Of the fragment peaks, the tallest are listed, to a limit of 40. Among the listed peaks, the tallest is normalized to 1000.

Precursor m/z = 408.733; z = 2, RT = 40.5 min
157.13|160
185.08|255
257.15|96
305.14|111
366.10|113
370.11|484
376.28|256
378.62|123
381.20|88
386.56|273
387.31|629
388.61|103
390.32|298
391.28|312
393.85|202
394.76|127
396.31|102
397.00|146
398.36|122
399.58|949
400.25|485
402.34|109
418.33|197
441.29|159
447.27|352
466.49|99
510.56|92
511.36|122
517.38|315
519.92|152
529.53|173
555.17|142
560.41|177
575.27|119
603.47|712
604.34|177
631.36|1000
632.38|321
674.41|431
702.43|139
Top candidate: (carb)-VNIATQK
Match confidence: 85%
Other candidates: -
PTMs: carbamylation on the N-terminus | Chemical formula: C34H61N11O12 | Theoretical neutral mass: 815.4501 Da | Cleavages seen: 4 of 6 | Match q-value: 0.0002 | Source protein: Cell wall-associated protease (wprA, P54423) | Residues: 780-786
Assigned peaks:
257.15: b2
370.11: b3
376.28: y3
399.58: precursor-H2O^2+
441.29: b4
447.27: y4
560.41: y5
674.41: y6

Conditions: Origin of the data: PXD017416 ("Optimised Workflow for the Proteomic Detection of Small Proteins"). The material is from Bacillus subtilis subsp. subtilis str. 168. Protease: trypsin. The fragmentation method was CID. Fragment masses are of low resolution, good to about 0.5 m/z.